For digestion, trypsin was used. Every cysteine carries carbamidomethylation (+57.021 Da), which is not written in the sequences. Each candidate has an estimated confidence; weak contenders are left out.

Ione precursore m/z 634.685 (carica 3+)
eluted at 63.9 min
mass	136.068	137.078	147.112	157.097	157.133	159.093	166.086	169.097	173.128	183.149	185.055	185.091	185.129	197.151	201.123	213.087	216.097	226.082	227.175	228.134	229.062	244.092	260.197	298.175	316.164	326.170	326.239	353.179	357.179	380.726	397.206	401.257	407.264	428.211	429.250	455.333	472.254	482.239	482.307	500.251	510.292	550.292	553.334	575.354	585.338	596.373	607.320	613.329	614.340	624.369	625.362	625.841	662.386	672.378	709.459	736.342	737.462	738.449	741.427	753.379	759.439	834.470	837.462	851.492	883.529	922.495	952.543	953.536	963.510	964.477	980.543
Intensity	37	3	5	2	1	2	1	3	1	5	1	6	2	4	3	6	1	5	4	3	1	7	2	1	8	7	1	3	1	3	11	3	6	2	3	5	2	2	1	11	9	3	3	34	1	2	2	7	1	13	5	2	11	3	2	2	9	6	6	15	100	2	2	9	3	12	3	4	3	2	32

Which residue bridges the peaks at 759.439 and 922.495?
Peak-to-peak difference 163.056; matches tyrosine (Y), residue mass 163.063.

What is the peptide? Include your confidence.
KVPDIALNEYPSPAFIK
Confidence: very high, 99%

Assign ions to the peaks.
147.112 is y1, 157.097 is int. PS-CO, 157.133 is int. IA-CO, 169.097 is int. PA, 185.091 is int. PS, 185.129 is int. IA, 213.087 is int. PD, 216.097 is int. NE-CO, 226.082 is int. NE-H2O, 228.134 is int. LN, 244.092 is int. NE, 260.197 is y2, 316.164 is int. PAF, 326.170 is int. PDI, 353.179 is int. PSPA, 357.179 is int. LNE, 397.206 is int. PDIA, 407.264 is y3, 428.211 is int. ALNE, 429.250 is int. PAFI, 500.251 is int. PSPAF, 510.292 is int. PDIAL, 553.334 is b5, 575.354 is y5, 596.373 is a6, 613.329 is int. PSPAFI, 624.369 is b6, 662.386 is y6, 709.459 is a7, 737.462 is b7, 741.427 is y7-H2O, 759.439 is y7, 834.470 is b8-NH3, 851.492 is b8, 922.495 is y8, 952.543 is a9, 963.510 is b9-NH3, 980.543 is b9

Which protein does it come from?
Telomeric single stranded DNA binding POT1/Cdc13 domain-containing protein (SMACR_02602, A0A8S9A5N0), residues 186 to 202.

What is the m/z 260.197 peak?
The peak at m/z 260.197 belongs to y2, i.e. the last 2 residues (IK), charge 1+.

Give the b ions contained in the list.
b5, b6, b7, b8 and b9.